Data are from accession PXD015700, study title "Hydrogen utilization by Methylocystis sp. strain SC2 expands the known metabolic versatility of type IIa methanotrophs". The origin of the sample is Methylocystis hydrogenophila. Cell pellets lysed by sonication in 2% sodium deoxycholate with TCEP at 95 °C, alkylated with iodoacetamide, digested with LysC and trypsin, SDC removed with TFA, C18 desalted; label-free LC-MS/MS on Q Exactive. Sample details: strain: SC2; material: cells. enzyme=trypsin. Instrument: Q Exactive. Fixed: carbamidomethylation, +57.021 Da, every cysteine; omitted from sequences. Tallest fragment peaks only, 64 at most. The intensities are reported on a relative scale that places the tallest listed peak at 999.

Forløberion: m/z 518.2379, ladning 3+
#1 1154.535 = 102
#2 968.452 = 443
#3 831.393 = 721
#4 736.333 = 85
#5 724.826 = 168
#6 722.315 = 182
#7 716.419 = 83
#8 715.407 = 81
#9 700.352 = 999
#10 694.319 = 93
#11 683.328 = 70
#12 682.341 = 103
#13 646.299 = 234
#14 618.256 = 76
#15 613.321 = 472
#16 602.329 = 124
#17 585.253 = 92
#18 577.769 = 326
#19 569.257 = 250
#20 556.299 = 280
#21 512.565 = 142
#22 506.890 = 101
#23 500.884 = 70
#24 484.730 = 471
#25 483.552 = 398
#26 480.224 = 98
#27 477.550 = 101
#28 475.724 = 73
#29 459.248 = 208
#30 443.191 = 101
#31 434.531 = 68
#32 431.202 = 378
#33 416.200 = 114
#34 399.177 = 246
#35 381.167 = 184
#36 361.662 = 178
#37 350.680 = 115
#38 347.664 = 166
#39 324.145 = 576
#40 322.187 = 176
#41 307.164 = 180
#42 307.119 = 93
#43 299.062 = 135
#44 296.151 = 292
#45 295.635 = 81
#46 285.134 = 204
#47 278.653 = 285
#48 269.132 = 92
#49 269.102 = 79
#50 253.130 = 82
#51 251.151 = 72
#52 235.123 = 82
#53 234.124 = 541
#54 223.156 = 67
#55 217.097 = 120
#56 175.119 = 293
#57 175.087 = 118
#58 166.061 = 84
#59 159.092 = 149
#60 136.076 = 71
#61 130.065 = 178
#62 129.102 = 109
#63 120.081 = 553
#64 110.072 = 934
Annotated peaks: 175.119 y1 +R | 322.187 y2 +F | 459.248 y3 +H | 556.299 y4 +P | 278.653 y4(2+) | 613.321 y5 +G | 307.164 y5(2+) | 700.352 y6 +S | 350.680 y6(2+) | 831.393 y7 +M | 416.200 y7(2+) | 968.452 y8 +H | 484.730 y8(2+) | 1154.535 y9 +W | 577.769 y9(2+) | 646.299 y10(2+) +H | 431.202 y10(3+) | 480.224 y11(3+) +F | 399.177 b3 +NFH | 585.253 b4 +W | 722.315 b5 +H | 361.662 b5(2+) | 682.341 y6-H2O | 683.328 y6-NH3 | 475.724 y8-H2O(2+) | 569.257 y9-NH3(2+) | 381.167 b3-H2O | 234.124 a2 | 694.319 a5 | 512.565 p-NH3(3+) | 285.134 int. FH | 296.151 int. HW-CO | 324.145 int. HW | 110.072 imm. H | 120.081 imm. F | 159.092 imm. W
Proposed peptides:
- NFHWHMSGPHFR (99%)
Elemental formula: C72H93N23O15S; Calculated monoisotopic mass: 1551.6942 Da; Mass error: -1.5 ppm; Bond coverage: 11 of 11; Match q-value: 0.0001; Observed mass: 1551.692 Da; Residues the ladder does not order: none